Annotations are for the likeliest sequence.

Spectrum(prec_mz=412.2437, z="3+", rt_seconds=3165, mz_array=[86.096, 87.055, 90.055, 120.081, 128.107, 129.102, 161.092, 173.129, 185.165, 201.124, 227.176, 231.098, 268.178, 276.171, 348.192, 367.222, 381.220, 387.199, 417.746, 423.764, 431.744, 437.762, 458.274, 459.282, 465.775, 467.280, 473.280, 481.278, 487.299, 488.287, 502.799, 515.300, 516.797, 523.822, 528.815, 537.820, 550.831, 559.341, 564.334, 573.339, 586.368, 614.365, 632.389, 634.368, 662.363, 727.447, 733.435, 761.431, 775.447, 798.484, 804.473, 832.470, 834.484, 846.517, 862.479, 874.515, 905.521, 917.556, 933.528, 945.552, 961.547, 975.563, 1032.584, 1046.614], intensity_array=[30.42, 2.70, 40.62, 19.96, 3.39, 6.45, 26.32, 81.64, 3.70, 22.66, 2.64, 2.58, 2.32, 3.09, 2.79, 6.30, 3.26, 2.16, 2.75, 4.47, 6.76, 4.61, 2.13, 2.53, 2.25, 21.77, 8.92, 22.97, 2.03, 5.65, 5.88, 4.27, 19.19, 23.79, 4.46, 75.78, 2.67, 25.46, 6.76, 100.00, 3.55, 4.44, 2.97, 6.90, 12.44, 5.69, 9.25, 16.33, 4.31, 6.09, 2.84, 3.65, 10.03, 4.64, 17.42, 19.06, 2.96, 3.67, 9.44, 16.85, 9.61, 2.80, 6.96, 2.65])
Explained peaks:
573.339: b10++
173.129: a2
537.820: b9++
90.055: y1
86.096: Imm-L/I
161.092: y2
481.278: b8++
201.124: b2
120.081: Imm-F
862.479: b7
834.484: a7
961.547: b8
733.435: b6
564.334: b10-H2O++
431.744: b7++
367.222: b6++
528.815: b9-H2O++
276.171: internal FK
632.389: b5
348.192: b3
231.098: internal TE
387.199: internal RTE
458.274: b4-H2O
Hits:
1) SLFKRTEVLAA (confidence 99%)
Molecular formula: C56H95N15O16 | Mass error: +0.9 ppm | Share of listed intensity explained: 63% | Backbone bonds with an ion: 8 of 10 | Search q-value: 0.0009 | Species: Homo sapiens

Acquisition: The sample is from Homo sapiens. Sample details: run type: fraction series; strain: SK-N-MC expressing HLA-A*02:01; material: cells; health: Ewing sarcoma; treatment: interferon gamma; dose: 100 IU/mL; time: 24 h; extract: HLA class I peptides (bb7.2 immunoprecipitation); fraction: 10. Sample preparation did not include digestion with a protease. Precursors were fragmented using HCD; instrument: Orbitrap Fusion.